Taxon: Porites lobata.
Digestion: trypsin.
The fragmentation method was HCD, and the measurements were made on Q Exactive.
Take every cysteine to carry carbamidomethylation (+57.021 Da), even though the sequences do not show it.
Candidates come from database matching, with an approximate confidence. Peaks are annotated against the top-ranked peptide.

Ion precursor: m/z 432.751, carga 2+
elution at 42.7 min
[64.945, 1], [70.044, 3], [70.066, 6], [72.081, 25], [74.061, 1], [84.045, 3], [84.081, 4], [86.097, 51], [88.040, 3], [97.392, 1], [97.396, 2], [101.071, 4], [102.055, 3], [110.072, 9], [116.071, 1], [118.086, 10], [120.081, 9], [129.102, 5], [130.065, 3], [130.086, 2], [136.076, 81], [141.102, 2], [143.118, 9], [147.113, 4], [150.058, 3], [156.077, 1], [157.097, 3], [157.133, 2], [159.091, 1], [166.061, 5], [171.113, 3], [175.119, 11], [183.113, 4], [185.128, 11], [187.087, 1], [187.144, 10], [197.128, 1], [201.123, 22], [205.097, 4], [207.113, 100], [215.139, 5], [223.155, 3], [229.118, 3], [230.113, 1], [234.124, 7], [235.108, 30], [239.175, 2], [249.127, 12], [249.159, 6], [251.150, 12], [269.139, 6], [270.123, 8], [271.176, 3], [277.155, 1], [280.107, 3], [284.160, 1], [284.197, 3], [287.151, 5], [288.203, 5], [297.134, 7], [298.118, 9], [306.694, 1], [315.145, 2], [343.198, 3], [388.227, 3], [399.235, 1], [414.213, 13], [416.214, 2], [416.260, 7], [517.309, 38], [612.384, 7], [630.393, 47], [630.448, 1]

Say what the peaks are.
mz,ion
207.113,a2
136.076,immonium Y
86.097,immonium L/I
630.393,y5
517.309,y4
235.108,b2
175.119,y1
187.144,internal LT-CO
416.260,y3
612.384,y5-H2O
249.159,internal YL-CO
288.203,y2
215.139,internal LT
101.071,immonium Q
388.227,y6-H2O^2
271.176,y2-NH3
343.198,internal LTQ
84.045,immonium Q-NH3
306.694,y5-H2O^2
230.113,internal TQ
399.235,y3-NH3
277.155,internal YL
74.061,immonium T
197.128,internal LT-H2O

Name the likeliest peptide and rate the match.
AYLTQLR
Confidence: 0.95
Competing matches: none

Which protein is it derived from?
Actin-related protein 2/3 complex subunit 3 (PLOB_00011272, A0ABN8NBY6), residues 129 to 135.